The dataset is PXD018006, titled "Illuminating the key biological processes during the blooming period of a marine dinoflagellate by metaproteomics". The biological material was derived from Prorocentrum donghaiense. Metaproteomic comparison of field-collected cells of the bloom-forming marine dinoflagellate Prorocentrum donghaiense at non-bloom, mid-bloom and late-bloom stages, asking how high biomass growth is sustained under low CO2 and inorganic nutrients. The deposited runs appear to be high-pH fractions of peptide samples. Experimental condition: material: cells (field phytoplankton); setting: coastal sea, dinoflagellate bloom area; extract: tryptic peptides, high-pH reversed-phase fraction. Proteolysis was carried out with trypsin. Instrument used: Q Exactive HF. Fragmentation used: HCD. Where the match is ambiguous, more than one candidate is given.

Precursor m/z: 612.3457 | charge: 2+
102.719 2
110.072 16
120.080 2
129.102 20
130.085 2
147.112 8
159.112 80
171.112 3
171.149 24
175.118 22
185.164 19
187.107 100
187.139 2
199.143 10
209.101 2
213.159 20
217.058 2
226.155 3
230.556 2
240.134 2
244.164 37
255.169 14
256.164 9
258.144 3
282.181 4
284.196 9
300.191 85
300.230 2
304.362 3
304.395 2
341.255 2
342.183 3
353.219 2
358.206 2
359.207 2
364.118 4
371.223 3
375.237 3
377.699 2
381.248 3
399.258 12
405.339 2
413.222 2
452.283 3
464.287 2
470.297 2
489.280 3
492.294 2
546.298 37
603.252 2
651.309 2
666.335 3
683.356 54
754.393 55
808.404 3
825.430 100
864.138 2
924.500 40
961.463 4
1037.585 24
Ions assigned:
y1 +R	175.12
y3 +SL	375.24
y4 +N	489.28
y5 +G	546.30
y6 +H	683.36
y6^2+	342.18
y7 +A	754.39
y7^2+	377.70
y8 +A	825.43
y8^2+	413.22
y9 +V	924.50
y10 +L	1037.59
b2 +SV	187.11
b3 +L	300.19
b4 +V	399.26
b5 +A	470.30
y3-17	358.21
y6-17	666.34
y8-17	808.40
b3-18	282.18
b4-18	381.25
b5-18	452.28
b8-18^2+	359.21
a2	159.11
internal VA	171.11
internal VL-28	185.16
internal AH	209.10
internal VL	213.16
internal LVA	284.20
imm(H)	110.07
Interpretation: SVLVAAHGNSLR (prob. 99%)
Molecular formula: C52H90N18O16; Error: -1.1 ppm; Share of listed intensity explained: 80%; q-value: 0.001; Protein match: phosphoglycerate mutase (2,3-diphosphoglycerate-dependent) (PCOR1329_LOCUS76155, A0ABN9XF13); Position in protein: 1920-1931; Order taken from the database: S1-V2, S10-L11